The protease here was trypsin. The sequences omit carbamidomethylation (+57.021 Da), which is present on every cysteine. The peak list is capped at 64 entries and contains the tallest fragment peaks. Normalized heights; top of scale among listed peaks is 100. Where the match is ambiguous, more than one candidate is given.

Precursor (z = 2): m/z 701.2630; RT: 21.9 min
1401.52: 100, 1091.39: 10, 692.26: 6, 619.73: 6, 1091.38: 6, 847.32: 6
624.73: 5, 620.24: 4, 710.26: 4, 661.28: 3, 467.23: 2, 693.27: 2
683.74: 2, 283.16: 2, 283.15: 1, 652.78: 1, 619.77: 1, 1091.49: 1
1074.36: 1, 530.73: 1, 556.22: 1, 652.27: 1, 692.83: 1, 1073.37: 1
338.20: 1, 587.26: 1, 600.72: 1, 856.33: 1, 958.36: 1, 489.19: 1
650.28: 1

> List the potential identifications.
  YFDEHY(ph)EYR [good]

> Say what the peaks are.
y3	467.23
y4	710.26
y5	847.32
y7	1091.38
y8^2	619.73
b5	692.26
y6-H2O	958.36
y7-H2O	1073.37
y7-NH3	1074.36
a2	283.15
parent-H3PO4^2	652.27
parent	1401.52
parent-H3PO4^2 M+1	652.78

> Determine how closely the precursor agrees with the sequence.
The calculated value is m/z 701.2610, and the resulting error is +2.9 ppm.

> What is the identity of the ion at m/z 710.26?
The m/z 710.26 peak is y4, meaning the last 4 residues (YEYR), charge 1+.